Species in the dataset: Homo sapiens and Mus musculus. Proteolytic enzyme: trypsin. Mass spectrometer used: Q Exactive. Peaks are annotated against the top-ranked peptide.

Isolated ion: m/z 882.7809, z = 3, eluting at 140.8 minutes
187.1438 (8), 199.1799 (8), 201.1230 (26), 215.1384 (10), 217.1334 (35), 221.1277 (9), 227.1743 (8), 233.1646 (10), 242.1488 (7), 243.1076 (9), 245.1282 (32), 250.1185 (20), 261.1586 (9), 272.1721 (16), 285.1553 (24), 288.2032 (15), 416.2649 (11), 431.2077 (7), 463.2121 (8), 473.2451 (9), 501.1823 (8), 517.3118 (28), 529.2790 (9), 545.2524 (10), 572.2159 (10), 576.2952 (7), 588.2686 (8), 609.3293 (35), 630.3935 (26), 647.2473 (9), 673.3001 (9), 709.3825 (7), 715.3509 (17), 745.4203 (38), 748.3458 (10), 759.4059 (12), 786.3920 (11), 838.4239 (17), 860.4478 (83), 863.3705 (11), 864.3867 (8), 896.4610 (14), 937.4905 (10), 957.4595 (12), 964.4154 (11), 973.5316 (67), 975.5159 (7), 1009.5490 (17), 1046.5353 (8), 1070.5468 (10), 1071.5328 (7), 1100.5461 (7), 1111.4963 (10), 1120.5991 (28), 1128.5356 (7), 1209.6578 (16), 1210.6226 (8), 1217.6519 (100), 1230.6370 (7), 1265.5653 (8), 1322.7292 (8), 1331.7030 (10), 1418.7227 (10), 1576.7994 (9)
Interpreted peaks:
* 187.1438 = int IT-CO
* 201.1230 = int LS
* 215.1384 = int IT
* 217.1334 = int PF-CO
* 233.1646 = int FL-CO
* 242.1488 = int QL
* 243.1076 = int NQ
* 245.1282 = int PF
* 261.1586 = int FL
* 285.1553 = b3
* 288.2032 = y2
* 416.2649 = y3
* 431.2077 = int PFW
* 517.3118 = y4
* 529.2790 = b5
* 545.2524 = int NPFW
* 588.2686 = int PFLDD
* 609.3293 = y10 2+
* 630.3935 = y5
* 715.3509 = b6
* 745.4203 = y6
* 786.3920 = int PFWNQL
* 860.4478 = y7
* 957.4595 = b8
* 973.5316 = y8
* 1070.5468 = b9
* 1120.5991 = y9
* 1217.6519 = y10
* 1331.7030 = y11
* 1418.7227 = y12
* 1576.7994 = y14
Top candidate: VANPFWNQLSASNPFLDDITQLR (prob. 99%)
Modified residues: none
Elemental formula: C120H180N32O36
Calculated mass: 2645.3238 Da
Intensity explained: 68%
Cleavages seen: 16 of 22
From protein: Metastasis-associated in colon cancer protein 1 (MACC1, Q6ZN28)
Position in protein: 63-85
Organism: Homo sapiens
Measured neutral mass: 2645.321 Da
Order not fixed by the main ion series: V1-N3, P4-F5, N7-Q8, S10-A11, L22-R23